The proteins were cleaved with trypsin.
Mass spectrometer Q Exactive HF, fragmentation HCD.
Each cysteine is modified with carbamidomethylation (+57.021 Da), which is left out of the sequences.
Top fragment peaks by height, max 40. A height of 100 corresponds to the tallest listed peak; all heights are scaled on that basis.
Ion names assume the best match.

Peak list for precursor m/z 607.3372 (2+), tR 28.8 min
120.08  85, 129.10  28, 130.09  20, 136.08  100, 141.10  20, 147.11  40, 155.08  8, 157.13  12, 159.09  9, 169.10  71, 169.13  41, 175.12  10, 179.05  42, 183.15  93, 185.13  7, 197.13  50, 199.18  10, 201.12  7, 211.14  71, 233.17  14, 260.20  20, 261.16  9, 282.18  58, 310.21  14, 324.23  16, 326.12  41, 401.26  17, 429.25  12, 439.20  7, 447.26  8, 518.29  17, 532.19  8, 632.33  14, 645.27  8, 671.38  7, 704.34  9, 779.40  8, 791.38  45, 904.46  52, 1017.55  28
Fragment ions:
147.11  y1
260.20  y2
518.29  y4
704.34  y6
791.38  y7
904.46  y8
1017.55  y9
197.13  b2
310.21  b3
129.10  y1-H2O
130.09  y1-NH3
169.13  a2
324.23  PLL internal
Candidates:
* VPLLSADEEIK (0.99)
Modifications: none | Elemental formula: C54H92N12O19 | Calculated mass: 1212.6602 Da | Cleavages seen: 7 of 10 | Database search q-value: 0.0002 | Precursor neutral mass: 1212.660 Da | Order taken from the database: V1-P2, A6-D7